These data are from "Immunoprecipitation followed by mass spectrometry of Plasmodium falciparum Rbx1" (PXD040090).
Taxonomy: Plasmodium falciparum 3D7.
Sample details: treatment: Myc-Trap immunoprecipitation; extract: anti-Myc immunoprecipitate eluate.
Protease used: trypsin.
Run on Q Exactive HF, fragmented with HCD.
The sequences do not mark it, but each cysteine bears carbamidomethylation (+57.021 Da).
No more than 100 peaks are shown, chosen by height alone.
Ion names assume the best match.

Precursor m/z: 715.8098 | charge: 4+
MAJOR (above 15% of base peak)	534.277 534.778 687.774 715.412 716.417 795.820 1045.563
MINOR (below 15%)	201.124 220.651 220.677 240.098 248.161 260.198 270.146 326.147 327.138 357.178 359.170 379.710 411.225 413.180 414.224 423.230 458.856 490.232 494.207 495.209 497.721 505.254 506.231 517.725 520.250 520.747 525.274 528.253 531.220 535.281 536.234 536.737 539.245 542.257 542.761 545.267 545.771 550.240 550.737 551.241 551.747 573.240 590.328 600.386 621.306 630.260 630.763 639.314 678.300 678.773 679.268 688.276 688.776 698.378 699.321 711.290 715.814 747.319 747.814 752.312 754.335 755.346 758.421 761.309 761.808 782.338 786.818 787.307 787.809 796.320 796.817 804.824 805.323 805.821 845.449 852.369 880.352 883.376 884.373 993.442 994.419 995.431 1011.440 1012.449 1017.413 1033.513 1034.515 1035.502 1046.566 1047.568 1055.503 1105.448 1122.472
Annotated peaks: 248.161 y2 +TK | 411.225 y3 +Y | 525.274 y4 +N | 639.314 y5 +N | 754.335 y6 +D | 883.376 y7 +E | 1011.440 y8 +Q | 506.231 y8++ | 326.147 b3 +STH | 413.180 b4 +S | 550.240 b5 +H | 678.300 b6 +Q | 880.352 b8 +SD | 1017.413 b9 +H | 573.240 b10++ +Q | 630.260 b11++ +N | 687.774 b12++ +D | 458.856 b12+++ | 761.309 b13++ +F | 804.824 b14++ +S | 621.306 y5-H2O | 993.442 y8-H2O | 994.419 y8-NH3 | 1122.472 y9-NH3 | 747.319 b7-H2O | 678.773 b12-H2O++ | 679.268 b12-NH3++ | 752.312 b13-H2O++ | 795.820 b14-H2O++ | 852.369 b15-H2O++ | 715.814 p++++ | 630.763 b11++ isotope | 688.276 b12++ isotope | 688.776 b12++ 2nd isotope | 755.346 y6 isotope | 761.808 b13++ isotope | 796.320 b14-H2O++ isotope | 796.817 b14-H2O++ 2nd isotope | 805.323 b14++ isotope | 805.821 b14++ 2nd isotope | 884.373 y7 isotope | 995.431 y8-NH3 isotope | 1012.449 y8 isotope
What it could be:
  STHSHQSDHQNDFSLQQEDNNYTK (secure)
Mods: none
Chemical formula: C117H170N38O47
Theoretical neutral mass: 2859.2081 Da
Mass error: +0.7 ppm
Intensity explained: 35%
Bond coverage: 18 of 23
Protein's organism: Plasmodium falciparum
Observed mass: 2859.210 Da